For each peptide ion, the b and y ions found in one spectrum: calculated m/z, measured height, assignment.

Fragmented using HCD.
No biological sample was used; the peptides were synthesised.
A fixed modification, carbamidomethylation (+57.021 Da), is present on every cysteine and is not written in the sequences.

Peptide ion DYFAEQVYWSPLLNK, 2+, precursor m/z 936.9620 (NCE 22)
Masse 147.113 Int. 60 y_1
Masse 261.156 Int. 255 y_2
Masse 279.098 Int. 131 b_2
Masse 374.240 Int. 149 y_3
Masse 426.166 Int. 204 b_3
Masse 487.324 Int. 11 y_4
Masse 497.203 Int. 184 b_4
Masse 584.377 Int. 542 y_5
Masse 626.246 Int. 227 b_5
Masse 671.409 Int. 751 y_6
Masse 688.864 Int. 7 y_11²⁺
Masse 724.383 Int. 22 y_12²⁺
Masse 754.304 Int. 241 b_6
Masse 797.917 Int. 160 y_13²⁺
Masse 853.373 Int. 672 b_7
Masse 857.488 Int. 540 y_7
Masse 1016.436 Int. 316 b_8
Masse 1020.551 Int. 1000 y_8
Masse 1119.620 Int. 311 y_9
Masse 1202.515 Int. 258 b_9
Masse 1247.678 Int. 288 y_10
Masse 1289.547 Int. 206 b_10
Masse 1376.721 Int. 138 y_11
Masse 1447.758 Int. 103 y_12
Masse 1499.684 Int. 11 b_12
Masse 1612.768 Int. 31 b_13

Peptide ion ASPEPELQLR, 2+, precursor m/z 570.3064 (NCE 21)
Masse 159.076 Int. 18 b_2
Masse 175.119 Int. 2 y_1
Masse 256.129 Int. 2 b_3
Masse 288.203 Int. 2 y_2
Masse 378.224 Int. 24 y_6²⁺
Masse 385.172 Int. 46 b_4
Masse 416.262 Int. 4 y_3
Masse 442.745 Int. 1 y_7²⁺
Masse 491.272 Int. 1000 y_8²⁺
Masse 529.346 Int. 4 y_4
Masse 534.788 Int. 31 y_9²⁺
Masse 611.267 Int. 2 b_6
Masse 658.388 Int. 3 y_5
Masse 724.351 Int. 2 b_7
Masse 755.441 Int. 172 y_6
Masse 852.410 Int. 1 b_8
Masse 884.484 Int. 9 y_7
Masse 965.494 Int. 1 b_9
Masse 981.536 Int. 34 y_8

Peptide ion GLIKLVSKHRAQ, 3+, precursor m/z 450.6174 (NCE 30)
Masse 147.076 Int. 65 y_1
Masse 171.113 Int. 201 b_2
Masse 218.114 Int. 25 y_2
Masse 256.140 Int. 464 y_4²⁺
Masse 284.197 Int. 61 b_3
Masse 320.188 Int. 75 y_5²⁺
Masse 363.704 Int. 149 y_6²⁺
Masse 374.215 Int. 179 y_3
Masse 412.292 Int. 32 b_4
Masse 413.238 Int. 155 y_7²⁺
Masse 420.289 Int. 6 b_8²⁺
Masse 469.780 Int. 572 y_8²⁺
Masse 488.819 Int. 11 b_9²⁺
Masse 511.274 Int. 694 y_4
Masse 525.376 Int. 92 b_5
Masse 533.828 Int. 1000 y_9²⁺
Masse 566.869 Int. 29 b_10²⁺
Masse 590.370 Int. 902 y_10²⁺
Masse 602.388 Int. 29 b_11²⁺
Masse 624.444 Int. 86 b_6
Masse 639.369 Int. 94 y_5
Masse 646.912 Int. 9 y_11²⁺
Masse 711.476 Int. 41 b_7
Masse 726.401 Int. 243 y_6
Masse 825.469 Int. 129 y_7
Masse 839.571 Int. 19 b_8
Masse 938.553 Int. 97 y_8

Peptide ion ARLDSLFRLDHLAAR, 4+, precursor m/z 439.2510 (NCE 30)
Masse 175.119 Int. 179 y_1
Masse 215.642 Int. 116 y_4²⁺
Masse 228.146 Int. 22 b_2
Masse 228.632 Int. 3 b_4²⁺
Masse 246.156 Int. 173 y_2
Masse 272.148 Int. 7 b_5²⁺
Masse 284.172 Int. 102 y_5²⁺
Masse 317.193 Int. 984 y_3
Masse 341.230 Int. 7 b_3
Masse 341.685 Int. 6 y_6²⁺
Masse 366.877 Int. 10 y_9³⁺
Masse 398.227 Int. 12 y_7²⁺
Masse 404.572 Int. 13 y_10³⁺
Masse 430.277 Int. 428 y_4
Masse 433.582 Int. 220 y_11³⁺
Masse 442.242 Int. 265 b_11³⁺
Masse 456.257 Int. 175 b_4
Masse 471.925 Int. 9 y_12³⁺
Masse 476.278 Int. 15 y_8²⁺
Masse 479.937 Int. 35 b_12³⁺
Masse 480.275 Int. 62 b_8²⁺
Masse 503.616 Int. 21 b_13³⁺
Masse 509.619 Int. 26 y_13³⁺
Masse 527.295 Int. 10 b_14³⁺
Masse 536.817 Int. 14 b_9²⁺
Masse 543.289 Int. 84 b_5
Masse 549.812 Int. 114 y_9²⁺
Masse 561.653 Int. 14 y_14³⁺
Masse 567.336 Int. 21 y_5
Masse 594.330 Int. 1000 b_10²⁺
Masse 606.354 Int. 12 y_10²⁺
Masse 649.870 Int. 29 y_11²⁺
Masse 656.373 Int. 24 b_6
Masse 662.860 Int. 630 b_11²⁺
Masse 707.383 Int. 9 y_12²⁺
Masse 719.402 Int. 5 b_12²⁺
Masse 795.447 Int. 5 y_7

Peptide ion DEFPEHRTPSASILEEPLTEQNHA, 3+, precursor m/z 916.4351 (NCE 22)
Masse 245.077 Int. 117 b_2
Masse 455.225 Int. 177 y_8²⁺
Masse 677.805 Int. 78 b_12²⁺
Masse 699.306 Int. 94 y_6
Masse 734.347 Int. 334 b_13²⁺
Masse 790.889 Int. 404 b_14²⁺
Masse 855.410 Int. 496 b_15²⁺
Masse 909.442 Int. 624 y_8
Masse 919.931 Int. 1000 b_16²⁺
Masse 1038.485 Int. 147 y_9
Masse 1065.532 Int. 75 y_19²⁺
Masse 1140.045 Int. 78 b_20²⁺
Masse 1167.528 Int. 189 y_10
Masse 1178.580 Int. 129 y_21²⁺
Masse 1280.612 Int. 99 y_11

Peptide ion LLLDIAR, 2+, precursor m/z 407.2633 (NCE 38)
Masse 175.119 Int. 527 y_1
Masse 227.175 Int. 184 b_2
Masse 246.156 Int. 79 y_2
Masse 294.179 Int. 26 y_5²⁺
Masse 359.240 Int. 832 y_3
Masse 474.267 Int. 531 y_4
Masse 587.351 Int. 1000 y_5
Masse 700.435 Int. 275 y_6

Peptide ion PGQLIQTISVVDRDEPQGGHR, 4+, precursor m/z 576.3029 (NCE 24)
Masse 155.081 Int. 8 b_2
Masse 175.119 Int. 12 y_1
Masse 283.140 Int. 25 b_3
Masse 326.170 Int. 45 y_6²⁺
Masse 351.172 Int. 7 y_9³⁺
Masse 390.691 Int. 7 y_7²⁺
Masse 396.224 Int. 61 b_4
Masse 422.538 Int. 8 y_11³⁺
Masse 426.221 Int. 35 y_4
Masse 455.560 Int. 19 y_12³⁺
Masse 484.571 Int. 60 y_13³⁺
Masse 509.308 Int. 102 b_5
Masse 522.266 Int. 30 y_14³⁺
Masse 526.255 Int. 10 y_9²⁺
Masse 554.279 Int. 18 y_5
Masse 555.948 Int. 13 y_15³⁺
Masse 583.768 Int. 77 y_10²⁺
Masse 598.634 Int. 25 y_16³⁺
Masse 633.303 Int. 242 y_11²⁺
Masse 636.329 Int. 13 y_17³⁺
Masse 637.367 Int. 76 b_6
Masse 651.332 Int. 18 y_6
Masse 674.024 Int. 6 y_18³⁺
Masse 682.837 Int. 160 y_12²⁺
Masse 726.353 Int. 1000 y_13²⁺
Masse 738.414 Int. 123 b_7
Masse 780.375 Int. 6 y_7
Masse 782.895 Int. 98 y_14²⁺
Masse 826.436 Int. 25 b_15²⁺
Masse 833.419 Int. 122 y_15²⁺
Masse 851.499 Int. 13 b_8
Masse 897.448 Int. 20 y_16²⁺
Masse 938.531 Int. 11 b_9

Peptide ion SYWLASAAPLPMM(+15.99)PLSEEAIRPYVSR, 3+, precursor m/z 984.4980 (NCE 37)
Masse 175.119 Int. 765 y_1
Masse 251.103 Int. 393 b_2
Masse 262.151 Int. 86 y_2
Masse 437.182 Int. 1000 b_3
Masse 481.283 Int. 69 y_8²⁺
Masse 524.283 Int. 63 y_4
Masse 545.804 Int. 72 y_9²⁺
Masse 550.266 Int. 234 b_4
Masse 621.336 Int. 862 y_5
Masse 653.841 Int. 61 y_11²⁺
Masse 758.910 Int. 637 y_13²⁺
Masse 832.427 Int. 150 y_14²⁺
Masse 850.409 Int. 100 b_8
Masse 946.474 Int. 214 y_16²⁺
Masse 947.462 Int. 196 b_9
Masse 961.558 Int. 178 y_8
Masse 1051.542 Int. 395 y_18²⁺
Masse 1087.061 Int. 219 y_19²⁺
Masse 1090.600 Int. 476 y_9
Masse 1122.579 Int. 122 y_20²⁺
Masse 1166.095 Int. 97 y_21²⁺
Masse 1201.614 Int. 75 y_22²⁺
Masse 1516.812 Int. 143 y_13

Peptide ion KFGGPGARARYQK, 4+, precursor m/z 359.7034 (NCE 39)
Masse 147.113 Int. 128 y_1
Masse 276.171 Int. 23 b_2
Masse 349.533 Int. 165 y_9³⁺
Masse 368.540 Int. 39 y_10³⁺
Masse 390.214 Int. 44 b_4
Masse 438.235 Int. 65 y_3
Masse 446.759 Int. 36 y_7²⁺
Masse 475.270 Int. 351 y_8²⁺
Masse 523.796 Int. 266 y_9²⁺
Masse 544.288 Int. 85 b_6
Masse 552.307 Int. 253 y_10²⁺
Masse 580.818 Int. 1000 y_11²⁺
Masse 581.317 Int. 548 b_11²⁺
Masse 594.336 Int. 20 y_4
Masse 665.373 Int. 96 y_5

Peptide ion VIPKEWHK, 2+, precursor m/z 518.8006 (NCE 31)
Masse 147.113 Int. 139 y_1
Masse 213.160 Int. 134 b_2
Masse 284.172 Int. 37 y_2
Masse 284.179 Int. 37 b_5²⁺
Masse 364.198 Int. 12 y_5²⁺
Masse 412.724 Int. 1000 y_6²⁺
Masse 469.266 Int. 48 y_7²⁺
Masse 470.251 Int. 42 y_3
Masse 599.294 Int. 64 y_4
Masse 727.389 Int. 39 y_5
Masse 824.441 Int. 509 y_6

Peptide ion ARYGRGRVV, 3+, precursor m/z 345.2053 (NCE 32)
Masse 118.086 Int. 233 y_1
Masse 217.155 Int. 86 y_2
Masse 228.146 Int. 406 b_2
Masse 302.669 Int. 168 b_5²⁺
Masse 322.204 Int. 238 y_6²⁺
Masse 403.735 Int. 1000 y_7²⁺
Masse 409.231 Int. 159 b_7²⁺
Masse 430.277 Int. 752 y_4
Masse 448.230 Int. 188 b_4
Masse 661.353 Int. 141 b_6

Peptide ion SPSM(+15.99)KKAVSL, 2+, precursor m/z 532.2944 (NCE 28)
Masse 132.102 Int. 167 y_1
Masse 185.092 Int. 412 b_2
Masse 219.134 Int. 1000 y_2
Masse 272.124 Int. 90 b_3
Masse 318.202 Int. 43 y_3
Masse 338.178 Int. 47 b_6²⁺
Masse 373.697 Int. 72 b_7²⁺
Masse 396.736 Int. 37 y_7²⁺
Masse 419.159 Int. 75 b_4
Masse 423.231 Int. 712 b_8²⁺
Masse 440.252 Int. 408 y_8²⁺
Masse 466.747 Int. 443 b_9²⁺
Masse 488.778 Int. 701 y_9²⁺
Masse 517.334 Int. 114 y_5
Masse 547.254 Int. 87 b_5
Masse 645.429 Int. 170 y_6
Masse 675.349 Int. 89 b_6
Masse 746.387 Int. 158 b_7
Masse 792.465 Int. 124 y_7
Masse 845.455 Int. 390 b_8
Masse 879.497 Int. 357 y_8
Masse 932.487 Int. 39 b_9

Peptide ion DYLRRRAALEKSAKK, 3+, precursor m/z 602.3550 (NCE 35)
Masse 147.113 Int. 1000 y_1
Masse 275.208 Int. 276 y_2
Masse 346.245 Int. 173 y_3
Masse 686.894 Int. 253 b_11²⁺
Masse 765.929 Int. 576 b_13²⁺
Masse 829.976 Int. 976 b_14²⁺